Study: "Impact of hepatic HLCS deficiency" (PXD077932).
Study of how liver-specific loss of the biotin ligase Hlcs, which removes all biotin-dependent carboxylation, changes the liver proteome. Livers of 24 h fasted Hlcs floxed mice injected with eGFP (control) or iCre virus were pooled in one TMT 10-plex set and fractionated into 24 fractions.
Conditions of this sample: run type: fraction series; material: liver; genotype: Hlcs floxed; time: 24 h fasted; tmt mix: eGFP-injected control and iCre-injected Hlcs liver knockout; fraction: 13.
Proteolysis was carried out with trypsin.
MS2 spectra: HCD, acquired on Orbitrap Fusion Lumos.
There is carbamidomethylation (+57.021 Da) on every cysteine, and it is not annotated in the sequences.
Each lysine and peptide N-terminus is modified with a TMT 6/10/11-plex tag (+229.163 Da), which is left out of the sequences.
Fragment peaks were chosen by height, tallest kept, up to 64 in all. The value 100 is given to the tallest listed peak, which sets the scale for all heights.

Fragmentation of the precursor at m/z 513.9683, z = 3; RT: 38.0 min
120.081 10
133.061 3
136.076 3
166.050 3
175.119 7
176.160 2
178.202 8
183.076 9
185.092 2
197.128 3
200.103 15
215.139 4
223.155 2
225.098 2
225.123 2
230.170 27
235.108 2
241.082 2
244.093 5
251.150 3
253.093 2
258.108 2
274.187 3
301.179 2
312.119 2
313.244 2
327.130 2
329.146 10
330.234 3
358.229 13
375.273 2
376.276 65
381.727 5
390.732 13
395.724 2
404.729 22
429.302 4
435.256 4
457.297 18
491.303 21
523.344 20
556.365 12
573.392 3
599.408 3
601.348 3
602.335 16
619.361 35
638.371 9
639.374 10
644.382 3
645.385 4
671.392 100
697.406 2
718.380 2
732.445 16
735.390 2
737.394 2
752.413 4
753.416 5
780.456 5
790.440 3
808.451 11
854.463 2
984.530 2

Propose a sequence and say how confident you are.
QVVDHLQDK
P(correct): 0.99

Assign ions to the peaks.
{"HL-CO internal": 223.155, "DH-CO internal": 225.098, "intact tag": 230.170, "QD internal": 244.093, "HL internal": 251.150, "DH internal": 253.093, "y3-H2O²⁺": 301.179, "a1": 330.234, "b1": 358.229, "y1": 376.276, "b5-H2O²⁺": 395.724, "b5²⁺": 404.729, "a2": 429.302, "y5²⁺": 435.256, "b2": 457.297, "y2": 491.303, "b3": 556.365, "y3-H2O": 601.348, "y3-NH3": 602.335, "y3": 619.361, "b4": 671.392, "y4": 732.445, "a5": 780.456, "b5-H2O": 790.440, "b5": 808.451, "y6": 984.530}

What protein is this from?
Cis-retinol/3alpha hydroxysterol short-chain dehydrogenase-like protein (Rdh16f2, Q8K3M1), residues 22 to 30.

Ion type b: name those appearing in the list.
b1, b2, b3, b4 and b5.